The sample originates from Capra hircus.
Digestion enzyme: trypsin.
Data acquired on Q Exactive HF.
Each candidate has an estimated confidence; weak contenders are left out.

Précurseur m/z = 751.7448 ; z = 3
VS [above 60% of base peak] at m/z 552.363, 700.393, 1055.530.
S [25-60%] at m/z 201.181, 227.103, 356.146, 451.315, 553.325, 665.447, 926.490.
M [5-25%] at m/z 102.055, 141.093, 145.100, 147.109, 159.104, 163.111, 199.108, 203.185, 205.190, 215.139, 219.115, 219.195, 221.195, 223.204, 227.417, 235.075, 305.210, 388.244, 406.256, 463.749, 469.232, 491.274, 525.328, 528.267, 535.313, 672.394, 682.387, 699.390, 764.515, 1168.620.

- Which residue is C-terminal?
  Lysine, i.e. K.

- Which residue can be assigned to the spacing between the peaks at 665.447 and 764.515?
  For a gap of 99.068, the match is valine (V), with residue mass 99.068.

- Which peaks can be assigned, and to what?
  451.315 [y1 +K[iTRAQ8plex]], 552.363 [y2 +T], 665.447 [y3 +L], 764.515 [y4 +V], 406.256 [b1 +[iTRAQ8plex]-T], 553.325 [b2 +F], 700.393 [b3 +F], 926.490 [b5 +PE], 1055.530 [b6 +E], 1168.620 [b7 +I], 535.313 [b2-H2O], 682.387 [b3-H2O], 525.328 [a2], 672.394 [a3], 199.108 [int PE-CO], 215.139 [int LT], 227.103 [int PE], 235.075 [int SM[Oxidation]], 356.146 [int PEE], 102.055 [imm(E)], 305.210 [whole tag]

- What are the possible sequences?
  [iTRAQ8plex]-TFFPEEISSM[Oxidation]VLTK[iTRAQ8plex] (prob. 99%)